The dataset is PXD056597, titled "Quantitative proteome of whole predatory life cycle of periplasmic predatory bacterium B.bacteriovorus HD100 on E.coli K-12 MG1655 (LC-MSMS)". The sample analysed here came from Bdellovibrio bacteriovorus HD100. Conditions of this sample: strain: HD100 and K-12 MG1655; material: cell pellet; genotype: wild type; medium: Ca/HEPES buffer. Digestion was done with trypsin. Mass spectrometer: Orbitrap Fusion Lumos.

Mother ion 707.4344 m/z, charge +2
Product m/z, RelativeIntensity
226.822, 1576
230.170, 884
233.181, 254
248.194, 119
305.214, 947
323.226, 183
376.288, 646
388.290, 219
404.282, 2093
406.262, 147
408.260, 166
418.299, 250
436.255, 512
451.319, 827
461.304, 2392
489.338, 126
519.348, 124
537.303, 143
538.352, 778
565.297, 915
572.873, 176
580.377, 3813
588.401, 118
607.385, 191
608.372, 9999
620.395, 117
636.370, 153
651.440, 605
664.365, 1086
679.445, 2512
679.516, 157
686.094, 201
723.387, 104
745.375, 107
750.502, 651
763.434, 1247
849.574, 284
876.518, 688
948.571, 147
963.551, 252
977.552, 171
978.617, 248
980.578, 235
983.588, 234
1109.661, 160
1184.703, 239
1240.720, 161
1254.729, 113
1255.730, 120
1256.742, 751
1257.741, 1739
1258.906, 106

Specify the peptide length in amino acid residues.
Its length is 7 residues.

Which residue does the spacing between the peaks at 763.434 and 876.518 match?
Difference 113.084, in line with leucine or isoleucine (L/I) (residue mass 113.084).

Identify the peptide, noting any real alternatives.
(+304.21)-MEVVLSK(+304.21)
Confidence: 0.99

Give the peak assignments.
763.434 b4, 664.365 b3, 305.214 intact tag, 565.297 b2, 451.319 y1, 538.352 y2, 876.518 b5, 750.502 y4, 651.440 y3, 436.255 b1, 849.574 y5, 963.551 b6, 978.617 y6, 408.260 a1, 636.370 a3, 537.303 a2

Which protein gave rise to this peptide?
Uncharacterized protein (Bd2035, Q6MLH5), residues 72 to 78.